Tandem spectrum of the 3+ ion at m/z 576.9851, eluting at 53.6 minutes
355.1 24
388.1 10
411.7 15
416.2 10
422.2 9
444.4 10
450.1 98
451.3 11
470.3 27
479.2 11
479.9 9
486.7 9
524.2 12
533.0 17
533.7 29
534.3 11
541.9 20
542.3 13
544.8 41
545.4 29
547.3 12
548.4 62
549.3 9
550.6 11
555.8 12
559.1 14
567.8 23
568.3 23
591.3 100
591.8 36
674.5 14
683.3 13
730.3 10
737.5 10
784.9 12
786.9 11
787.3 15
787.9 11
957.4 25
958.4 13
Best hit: [+304.2071]-RVFDEDDPK[+304.2071]
Estimated confidence: 99%
Molecular formula: C64[13C]14H123N15[15N]4O24
Calculated monoisotopic mass: 1727.9339 Da
Precursor error: -0.3 ppm
Matched intensity: 27%
Order not fixed by the main ion series: R1-D4, E5-D6, P8-K9
Matched peaks: 548.4 -> y2, 411.7 -> b4²⁺, 533.7 -> b6²⁺, 591.3 -> b7²⁺, 542.3 -> b2-H2O, 549.3 -> y2 M+1

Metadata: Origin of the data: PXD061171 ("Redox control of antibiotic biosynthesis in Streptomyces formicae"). The sample was prepared from Streptomyces formicae. Conditions of this sample: material: whole-cell biomass; medium: SFM agar; time: 5 days growth. Enzymatic digestion was performed using trypsin. MS2 spectra: CID, acquired on Orbitrap Eclipse. The fragment scans are low resolution (about ±0.5 m/z).